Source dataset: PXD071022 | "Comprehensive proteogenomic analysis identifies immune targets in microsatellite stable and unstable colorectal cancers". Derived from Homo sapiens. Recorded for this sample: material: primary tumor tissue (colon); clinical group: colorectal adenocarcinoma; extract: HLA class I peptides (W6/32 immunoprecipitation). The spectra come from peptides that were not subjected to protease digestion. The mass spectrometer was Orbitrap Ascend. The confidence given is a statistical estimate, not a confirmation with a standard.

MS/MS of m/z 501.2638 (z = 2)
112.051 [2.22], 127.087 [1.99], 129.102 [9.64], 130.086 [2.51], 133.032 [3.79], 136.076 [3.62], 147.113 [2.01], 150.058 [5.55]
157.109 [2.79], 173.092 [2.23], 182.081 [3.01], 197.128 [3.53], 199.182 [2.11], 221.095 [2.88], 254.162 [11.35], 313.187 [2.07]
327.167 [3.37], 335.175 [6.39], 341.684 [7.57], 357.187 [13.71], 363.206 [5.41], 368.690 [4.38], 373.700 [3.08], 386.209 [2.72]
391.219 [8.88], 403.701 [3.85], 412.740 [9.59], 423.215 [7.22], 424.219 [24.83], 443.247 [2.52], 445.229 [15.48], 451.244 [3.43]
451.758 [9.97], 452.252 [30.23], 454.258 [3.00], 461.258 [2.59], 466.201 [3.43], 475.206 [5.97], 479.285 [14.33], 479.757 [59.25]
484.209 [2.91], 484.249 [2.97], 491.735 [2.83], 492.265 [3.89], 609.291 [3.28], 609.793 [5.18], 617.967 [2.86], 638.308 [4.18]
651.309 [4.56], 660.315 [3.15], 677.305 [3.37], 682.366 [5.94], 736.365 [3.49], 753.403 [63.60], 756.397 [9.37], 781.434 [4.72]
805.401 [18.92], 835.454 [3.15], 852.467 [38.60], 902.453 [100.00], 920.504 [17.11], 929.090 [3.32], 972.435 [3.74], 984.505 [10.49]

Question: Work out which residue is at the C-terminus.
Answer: Methionine, symbol M.

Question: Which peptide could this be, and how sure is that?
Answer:
  VPKRANDAM (prob. 99%)

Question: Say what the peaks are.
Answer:
- 150.06: y1
- 197.13: b2
- 221.10: y2
- 391.22: b7^2
- 492.27: p-H2O^2
- 677.31: y6
- 682.37: PKRAND internal
- 781.43: b7
- 805.40: y7
- 852.47: b8
- 902.45: y8

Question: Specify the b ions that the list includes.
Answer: b2, b7 and b8.

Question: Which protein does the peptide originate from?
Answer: Triple functional domain protein (TRIO, O75962), residues 1460 to 1468.